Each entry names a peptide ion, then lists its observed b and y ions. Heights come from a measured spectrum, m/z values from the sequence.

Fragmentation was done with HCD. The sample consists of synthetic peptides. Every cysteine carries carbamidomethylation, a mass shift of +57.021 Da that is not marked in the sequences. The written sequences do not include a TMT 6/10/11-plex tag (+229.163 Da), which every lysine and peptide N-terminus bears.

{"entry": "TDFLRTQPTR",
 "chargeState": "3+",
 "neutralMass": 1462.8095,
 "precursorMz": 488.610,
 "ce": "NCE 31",
 "mz": [175.119,373.219,431.753,446.245,482.277,501.278,509.793,546.306,567.307,593.313,602.326,645.356,706.397],
 "rel": [25,18,10,58,5,8,100,22,5,20,18,25,8],
 "assignment": ["y1+","y3+","b5++","b2+","b6++","y4+","y8++","b7++","y9++","b3+","y5+","b9++","b4+"]}

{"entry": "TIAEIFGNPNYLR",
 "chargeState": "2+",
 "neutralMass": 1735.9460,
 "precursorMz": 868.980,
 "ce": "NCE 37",
 "mz": [175.119,288.203,331.218,444.302,451.266,515.339,565.309,644.382,662.362,757.466,776.405,833.426,904.534,961.556,980.495,1075.599,1093.579,1172.651,1222.621,1286.694,1293.659,1406.743,1449.758,1562.842],
 "rel": [55,9,90,51,9,41,3,100,32,57,7,24,22,22,36,38,33,1,23,4,43,27,1,7],
 "assignment": ["y1+","y2+","b1+","b2+","y3+","b3+","y4+","b4+","y5+","b5+","y6+","y7+","b6+","b7+","y8+","b8+","y9+","b9+","y10+","b10+","y11+","y12+","b11+","b12+"]}

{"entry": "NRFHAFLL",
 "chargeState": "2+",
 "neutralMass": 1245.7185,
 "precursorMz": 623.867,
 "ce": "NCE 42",
 "mz": [132.102,245.186,344.213,392.724,428.243,500.314,501.777,558.319,600.350,647.383,784.442,855.479,1002.547],
 "rel": [5,10,7,100,95,11,55,6,2,6,11,9,2],
 "assignment": ["y1+","y2+","b1+","b4++","b5++","b2+","b6++","b7++","y5+","b3+","b4+","b5+","b6+"]}

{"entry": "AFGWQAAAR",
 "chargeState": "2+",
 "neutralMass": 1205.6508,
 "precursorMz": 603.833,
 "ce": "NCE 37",
 "mz": [175.119,246.156,301.207,317.193,351.688,388.230,448.276,505.297,516.289,691.377,702.368,759.390,819.435,890.472,906.458,961.509],
 "rel": [100,9,60,8,2,13,30,61,13,64,9,42,62,49,67,31],
 "assignment": ["y1+","y2+","b1+","y3+","y6++","y4+","b2+","b3+","y5+","b4+","y6+","y7+","b5+","b6+","y8+","b7+"]}

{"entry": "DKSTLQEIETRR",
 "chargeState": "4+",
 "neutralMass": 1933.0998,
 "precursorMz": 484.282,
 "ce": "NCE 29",
 "mz": [175.119,216.638,281.159,337.701,345.197,351.731,395.247,402.222,432.268,445.771,502.313,530.644,561.310,566.342,573.317,587.337,630.864,674.394,687.406,751.927,803.437],
 "rel": [19,42,1,67,4,2,1,1,5,21,37,10,13,35,1,35,100,5,9,26,4],
 "assignment": ["y1+","y3++","y4++","y5++","b1+","b2++","b3++","y6++","y3+","b4++","b5++","y11+++","y4+","b6++","y9++","b11+++","b7++","y5+","b8++","b9++","y6+"]}

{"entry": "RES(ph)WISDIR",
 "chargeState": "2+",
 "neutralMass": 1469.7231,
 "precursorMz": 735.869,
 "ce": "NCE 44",
 "mz": [175.119,288.203,386.271,515.314,603.346,789.425],
 "rel": [42,100,10,3,1,2],
 "assignment": ["y1+","y2+","b1+","b2+","y5+","y6+"]}

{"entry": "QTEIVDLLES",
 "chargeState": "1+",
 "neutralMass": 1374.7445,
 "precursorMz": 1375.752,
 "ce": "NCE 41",
 "mz": [358.229,459.276,588.319,701.403,800.472,915.498],
 "rel": [46,30,100,24,8,41],
 "assignment": ["b1+","b2+","b3+","b4+","b5+","b6+"]}

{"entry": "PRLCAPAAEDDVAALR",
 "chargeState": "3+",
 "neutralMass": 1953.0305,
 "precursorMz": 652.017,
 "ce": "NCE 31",
 "mz": [175.119,378.723,414.242,430.277,462.768,498.287,529.346,533.805,564.288,598.326,644.373,655.840,713.353,759.400,762.888,798.406,827.476,833.925,888.442,959.479,1030.516,1066.603,1127.569],
 "rel": [29,14,27,21,18,40,43,25,18,29,32,42,100,26,25,32,22,20,26,36,29,9,29],
 "assignment": ["y1+","b4++","b5++","y4+","b6++","b7++","y5+","b8++","y11++","b9++","y6+","b10++","b11++","y7+","b12++","b13++","b5+","b14++","y8+","y9+","y10+","b8+","y11+"]}

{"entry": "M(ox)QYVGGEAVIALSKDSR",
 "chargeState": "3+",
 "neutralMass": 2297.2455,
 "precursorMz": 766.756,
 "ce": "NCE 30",
 "mz": [175.119,262.151,644.893,766.436,821.468,897.502,934.552,961.545,1005.589,1019.058,1062.574,1081.519,1118.673,1180.587],
 "rel": [3,29,3,100,3,3,3,6,6,20,3,3,6,3],
 "assignment": ["y1+","y2+","y10++","y13++","y5+","y15++","y6+","b14++","y7+","b15++","b16++","b8+","y8+","b9+"]}